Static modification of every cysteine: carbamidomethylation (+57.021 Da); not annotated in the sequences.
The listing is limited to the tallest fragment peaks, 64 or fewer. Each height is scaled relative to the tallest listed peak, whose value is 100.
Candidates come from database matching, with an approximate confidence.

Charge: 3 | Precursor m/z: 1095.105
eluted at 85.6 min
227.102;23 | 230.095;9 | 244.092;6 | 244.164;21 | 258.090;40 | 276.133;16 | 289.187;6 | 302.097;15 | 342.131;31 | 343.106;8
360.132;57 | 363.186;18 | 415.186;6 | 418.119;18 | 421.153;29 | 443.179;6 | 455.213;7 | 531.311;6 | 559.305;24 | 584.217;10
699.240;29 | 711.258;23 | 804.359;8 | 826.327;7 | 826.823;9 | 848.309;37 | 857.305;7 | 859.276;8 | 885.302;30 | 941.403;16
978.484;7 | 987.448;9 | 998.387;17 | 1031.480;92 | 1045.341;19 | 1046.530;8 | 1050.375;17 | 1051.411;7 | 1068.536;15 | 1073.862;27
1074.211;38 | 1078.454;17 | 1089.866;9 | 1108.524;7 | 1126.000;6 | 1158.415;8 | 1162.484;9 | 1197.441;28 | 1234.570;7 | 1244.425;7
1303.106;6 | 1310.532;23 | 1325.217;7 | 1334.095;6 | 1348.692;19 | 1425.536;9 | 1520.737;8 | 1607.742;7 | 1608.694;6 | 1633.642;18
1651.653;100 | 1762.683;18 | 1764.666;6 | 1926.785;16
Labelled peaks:
302.097 int. DGE
342.131 int. PED
343.106 b3-NH3
360.132 b3
418.119 int. CPC
421.153 int. PCY
455.213 int. PEDI
584.217 int. PCYY
699.240 int. PCYYD
711.258 y5
826.327 y13 2+
826.823 y13 2+ M+1
848.309 y6
1050.375 y8
1162.484 y19-NH3 2+
1197.441 y9
1244.425 b10
1310.532 y10
1425.536 y11
1633.642 y13-H2O
1651.653 y13
1762.683 y14-NH3
1926.785 y15
Sequences that fit:
1. AQCPCYYDGEIFQPEDIFSDHHTMCY [very likely]
Modifications: only the fixed ones; Elemental formula: C143H195N35O47S4; Calculated mass: 3282.2827 Da; Share of listed intensity explained: 46%; Bond coverage: 10 of 25; From protein: von Willebrand factor (VWF, P04275); Protein's organism: Homo sapiens; Order not shown by the fragments: A1-C3, P4-E10, F12-Q13, P14-E15, S19-D20, H22-Y26

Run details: This sample is of Homo sapiens origin. Experimental condition: clinical group: rheumatoid arthritis; material: CD8+ T cells; method: LC-MS/MS Q Exactive. Fragment ions were generated by HCD.